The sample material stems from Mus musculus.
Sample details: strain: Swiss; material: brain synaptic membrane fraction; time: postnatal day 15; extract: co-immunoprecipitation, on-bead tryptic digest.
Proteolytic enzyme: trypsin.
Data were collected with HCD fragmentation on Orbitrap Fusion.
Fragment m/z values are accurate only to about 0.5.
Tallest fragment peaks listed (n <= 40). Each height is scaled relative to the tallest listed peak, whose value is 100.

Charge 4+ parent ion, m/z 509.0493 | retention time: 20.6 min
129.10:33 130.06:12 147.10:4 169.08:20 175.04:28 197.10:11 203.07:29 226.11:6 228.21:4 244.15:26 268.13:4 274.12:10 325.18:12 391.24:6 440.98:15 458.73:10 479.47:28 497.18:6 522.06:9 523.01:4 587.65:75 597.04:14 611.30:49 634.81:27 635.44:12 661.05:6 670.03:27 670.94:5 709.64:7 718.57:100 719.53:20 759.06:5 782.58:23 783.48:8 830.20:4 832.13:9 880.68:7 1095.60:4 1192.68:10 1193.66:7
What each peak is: y13^2 (718.57) | y16^3 (587.65) | y17^3 (611.30) | y1-H2O (129.10) | b2 (203.07) | a2 (175.04) | y13^3 (479.47) | y18^3 (634.81) | y12^2 (670.03) | y2 (244.15) | y14^2 (782.58) | b3 (274.12) | y14^3 (522.06) | y15^2 (832.13) | y16^2 (880.68) | y13-H2O^2 (709.64) | y12-H2O^2 (661.05) | y2-H2O (226.11) | y3 (391.24) | y1 (147.10)
Leading candidate: MAAPVKPPATRPKPTVFPK (confident)
Chemical formula: C95H157N25O22S
Calculated monoisotopic mass: 2032.1656 Da
Explained intensity: 73%
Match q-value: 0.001
Protein's organism: Mus musculus
Residues whose order the peaks leave open: P8-V16